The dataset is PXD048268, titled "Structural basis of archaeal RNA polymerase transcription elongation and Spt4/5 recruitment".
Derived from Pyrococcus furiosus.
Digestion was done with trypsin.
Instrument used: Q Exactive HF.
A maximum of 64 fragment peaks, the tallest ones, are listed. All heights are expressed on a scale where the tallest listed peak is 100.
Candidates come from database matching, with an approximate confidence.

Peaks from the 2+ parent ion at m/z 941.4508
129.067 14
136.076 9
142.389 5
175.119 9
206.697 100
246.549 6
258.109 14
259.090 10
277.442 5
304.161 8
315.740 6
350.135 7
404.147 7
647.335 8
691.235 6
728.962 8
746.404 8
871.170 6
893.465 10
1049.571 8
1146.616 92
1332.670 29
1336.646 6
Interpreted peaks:
ion	m/z
y1	175.119
y2	304.161
y5	647.335
y6	746.404
y7	893.465
y9	1049.571
y10	1146.616
y12	1332.670
b2	129.067
b3	258.109
int(EYG)	350.135
Imm-Y	136.076
Putative peptide: GAEEYGEPGVFVTLEER
Confidence in the match: 99%
Molecular formula: C83H124N20O30
Calculated mass: 1880.8792 Da
Error: +4.2 ppm
Explained intensity: 57%
Backbone bonds with an ion: 10 of 16
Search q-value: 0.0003
Protein match: KaiC domain-containing protein (PF0102, Q8U4I5)
Position in protein: 51-67
Neutral mass: 1880.887 Da